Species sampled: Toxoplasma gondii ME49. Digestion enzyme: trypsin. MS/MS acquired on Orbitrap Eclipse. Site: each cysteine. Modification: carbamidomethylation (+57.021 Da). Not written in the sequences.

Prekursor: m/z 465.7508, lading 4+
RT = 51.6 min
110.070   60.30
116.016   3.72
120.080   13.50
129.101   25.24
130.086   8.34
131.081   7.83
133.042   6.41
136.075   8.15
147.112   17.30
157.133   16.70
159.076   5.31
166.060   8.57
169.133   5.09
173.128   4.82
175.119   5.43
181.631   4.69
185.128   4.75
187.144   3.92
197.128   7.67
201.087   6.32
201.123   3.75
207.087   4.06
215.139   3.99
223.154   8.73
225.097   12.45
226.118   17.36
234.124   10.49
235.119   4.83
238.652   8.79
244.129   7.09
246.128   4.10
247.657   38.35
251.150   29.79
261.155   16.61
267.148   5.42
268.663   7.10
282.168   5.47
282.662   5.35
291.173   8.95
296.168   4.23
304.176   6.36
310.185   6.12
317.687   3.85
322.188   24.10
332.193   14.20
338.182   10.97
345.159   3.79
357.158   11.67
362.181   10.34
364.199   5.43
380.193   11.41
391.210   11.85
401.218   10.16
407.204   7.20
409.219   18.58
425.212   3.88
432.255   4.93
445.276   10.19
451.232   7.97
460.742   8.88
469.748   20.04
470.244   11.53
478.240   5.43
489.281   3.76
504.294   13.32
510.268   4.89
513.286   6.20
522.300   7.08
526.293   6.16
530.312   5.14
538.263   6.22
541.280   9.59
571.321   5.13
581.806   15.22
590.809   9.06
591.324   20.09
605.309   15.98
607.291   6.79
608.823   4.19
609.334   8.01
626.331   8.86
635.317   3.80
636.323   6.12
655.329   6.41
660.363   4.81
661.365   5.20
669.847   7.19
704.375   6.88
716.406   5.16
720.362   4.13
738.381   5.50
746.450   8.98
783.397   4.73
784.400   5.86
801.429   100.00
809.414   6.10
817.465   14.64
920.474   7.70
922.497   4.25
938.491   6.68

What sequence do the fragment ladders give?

The 4+ precursor at m/z 465.7508 corresponds to a neutral mass of 1858.974 Da.

For the y series, read from the C-terminus and start from water plus a proton (19.018):
y1 147.112: +128.094 = K
y2 261.155: +114.043 = N
y3 332.193: +71.038 = A
y4 445.276: +113.083 = L/I
y5 605.309: +160.033 = C(+57.02)
y6 704.375: +99.066 = V
y7 801.429: +97.054 = P
y8 938.491: +137.062 = H
Going from the last y ion to the whole peptide (MH+): 921.49 = a stretch that the mass alone does not identify

b-ion series, N-terminus onward, starting at 1.007 (a proton):
b2 185.128: +184.121 = a gap (could be A + L/I, in either order)
b3 322.188: +137.060 = H
b4 409.219: +87.031 = S
b5 522.300: +113.081 = L/I
b6 609.334: +87.034 = S
b8 809.414: +200.080 = a gap (could be A + E, in either order)
b9 922.497: +113.083 = L/I

The steps fix <184.121>HSLS<200.080>LHPVCLANK, where a mass stands for residues that they leave open. L = Leu or Ile.

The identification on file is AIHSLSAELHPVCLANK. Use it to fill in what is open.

- AI: calculated 184.121, observed 184.121
- AE: calculated 200.080, observed 200.080
Calculated mass 1858.972 Da; observed 1858.974 Da.

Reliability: 99%
Peak identities:
- y7, 801.429
- immonium H, 110.070
- int. IH, 251.150
- y1-18, 129.101
- b3, 322.188
- b6-18, 591.324
- y8^2, 469.748
- b4, 409.219
- y1, 147.112
- a2, 157.133
- y2, 261.155
- y5, 605.309
- y10-18^2, 581.806
- y3, 332.193
- b5-18, 504.294
- int. HS, 225.097
- b4-18, 391.210
- int. PVC, 357.158
- int. PVCL, 470.244
- int. ELH, 380.193
- int. IHS, 338.182
- int. ELH-18, 362.181
- y4, 445.276
- y7^2, 401.218
- int. PVCLA, 541.280
- y10^2, 590.809
- y11^2, 626.331
- int. IH-28, 223.154
- y1-17, 130.086
- b6, 609.334
- int. AELH, 451.232
- y2^2, 131.081
- int. PV, 197.128
- y12^2, 669.847
- y2-17, 244.129
- b5, 522.300
- y6, 704.375
- y8, 938.491
- immonium C(cam), 133.042
- b3-18, 304.176
- int. AE, 201.087
- y9^2, 526.293
- b8, 809.414
- y7-17, 784.400
- int. SA, 159.076
- int. PV-28, 169.133
- b14^3, 510.268
- int. HP, 235.119
- int. SL-28, 173.128
- b2, 185.128
- b9, 922.497
- b6-18^2, 296.168
- int. HS-18, 207.087
- int. HSLS, 425.212
- int. CLA, 345.159
- int. SL, 201.123